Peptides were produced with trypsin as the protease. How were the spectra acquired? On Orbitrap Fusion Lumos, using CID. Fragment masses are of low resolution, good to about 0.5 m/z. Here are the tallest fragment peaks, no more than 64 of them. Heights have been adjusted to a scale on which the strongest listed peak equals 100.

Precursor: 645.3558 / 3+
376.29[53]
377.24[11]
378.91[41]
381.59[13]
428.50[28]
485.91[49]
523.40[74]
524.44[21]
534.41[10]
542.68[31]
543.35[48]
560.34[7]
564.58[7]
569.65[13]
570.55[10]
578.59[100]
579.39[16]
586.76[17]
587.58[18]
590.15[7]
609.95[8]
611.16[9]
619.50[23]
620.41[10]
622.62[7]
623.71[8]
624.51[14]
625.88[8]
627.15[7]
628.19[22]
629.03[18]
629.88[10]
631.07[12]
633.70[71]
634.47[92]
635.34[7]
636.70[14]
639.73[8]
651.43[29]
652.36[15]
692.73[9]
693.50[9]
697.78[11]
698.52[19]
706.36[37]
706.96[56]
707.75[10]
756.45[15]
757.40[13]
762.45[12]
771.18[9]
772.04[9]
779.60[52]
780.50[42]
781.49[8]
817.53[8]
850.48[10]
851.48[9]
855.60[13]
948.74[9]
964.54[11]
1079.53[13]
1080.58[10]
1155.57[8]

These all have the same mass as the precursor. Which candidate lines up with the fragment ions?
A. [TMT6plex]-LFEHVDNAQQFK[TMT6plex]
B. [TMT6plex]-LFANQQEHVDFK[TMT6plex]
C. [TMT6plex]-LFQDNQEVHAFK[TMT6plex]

It's A: [TMT6plex]-LFEHVDNAQQFK[TMT6plex]. Matches among the b and y ions: 18 for A, 5 for B and 4 for C.

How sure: 0.99
Peaks accounted for:
ion	m/z
y1+	376.29
y2+	523.40
y3+	651.43
y4+	779.60
y5+	850.48
y6+	964.54
y7+	1079.53
y8++	590.15
b3+	619.50
b4+	756.45
b4++	378.91
b5+	855.60
b5++	428.50
b6++	485.91
b7++	542.68
b8+	1155.57
b8++	578.59
b10++	706.36
y4-NH3+	762.45
prec-H2O+++	639.73
y1+ iso1	377.24
y2+ iso1	524.44
b3+ iso1	620.41
y3+ iso1	652.36
y7+ iso1	1080.58